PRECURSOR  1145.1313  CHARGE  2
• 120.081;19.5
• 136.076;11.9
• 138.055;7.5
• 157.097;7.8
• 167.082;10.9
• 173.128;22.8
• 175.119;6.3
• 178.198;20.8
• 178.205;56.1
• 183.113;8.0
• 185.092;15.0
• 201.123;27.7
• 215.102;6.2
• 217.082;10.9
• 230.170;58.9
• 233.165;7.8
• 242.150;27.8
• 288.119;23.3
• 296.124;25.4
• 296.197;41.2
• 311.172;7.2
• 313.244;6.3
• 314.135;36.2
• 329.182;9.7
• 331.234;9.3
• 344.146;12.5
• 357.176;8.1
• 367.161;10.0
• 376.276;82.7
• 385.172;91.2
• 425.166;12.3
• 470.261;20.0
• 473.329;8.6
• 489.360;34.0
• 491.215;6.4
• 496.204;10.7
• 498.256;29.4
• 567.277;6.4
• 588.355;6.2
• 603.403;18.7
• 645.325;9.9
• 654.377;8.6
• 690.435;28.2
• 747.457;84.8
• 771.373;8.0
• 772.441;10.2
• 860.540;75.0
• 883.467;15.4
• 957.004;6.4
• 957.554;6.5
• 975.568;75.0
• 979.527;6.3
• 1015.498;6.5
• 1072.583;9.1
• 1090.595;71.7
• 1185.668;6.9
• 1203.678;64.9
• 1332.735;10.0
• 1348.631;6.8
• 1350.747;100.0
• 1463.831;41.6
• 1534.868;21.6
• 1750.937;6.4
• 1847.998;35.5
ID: LSLQPSEAIFLDDLGSNLK[TMT6plex] - 99%
Molecular formula: C100[13C]4H170N23[15N]O33
Mass error: +0.6 ppm
Bond coverage: 15 of 18
Protein: Acyl-CoA dehydrogenase family member 10 (Acad10, Q8K370)
Residues: 201-219
Taxon: Mus musculus
Measured neutral mass: 2288.248 Da
Assignments: 120.08 imm. F, 157.10 internal-PS-CO, 167.08 internal-PS-H2O, 173.13 a2, 183.11 b2-H2O, 185.09 internal-PS, 201.12 b2, 217.08 internal-SE, 230.17 tag ion, 242.15 internal-LQ, 288.12 internal-SEA, 296.12 internal-PSE-H2O, 296.20 b3-H2O, 311.17 internal-SLQ-H2O, 314.14 internal-PSE, 329.18 internal-SLQ, 344.15 internal-LDD, 376.28 y1, 385.17 internal-PSEA, 489.36 y2, 491.22 internal-FLDD, 498.26 internal-PSEAI, 603.40 y3, 645.33 internal-PSEAIF, 690.44 y4, 747.46 y5, 860.54 y6, 957.55 y7-H2O, 975.57 y7, 979.53 y16-H2O²⁺, 1072.58 y8-H2O, 1090.60 y8, 1185.67 y9-H2O, 1203.68 y9, 1332.74 y10-H2O, 1350.75 y10, 1463.83 y11, 1534.87 y12, 1750.94 y14, 1848.00 y15

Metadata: Sample from Mus musculus. Conditions of this sample: run type: fraction series; material: liver; genotype: Hlcs floxed; time: 24 h fasted; tmt mix: eGFP-injected control and iCre-injected Hlcs liver knockout; fraction: 1. The peptides result from digestion with trypsin. The mass spectrometer used was Orbitrap Fusion Lumos, with HCD as the fragmentation method.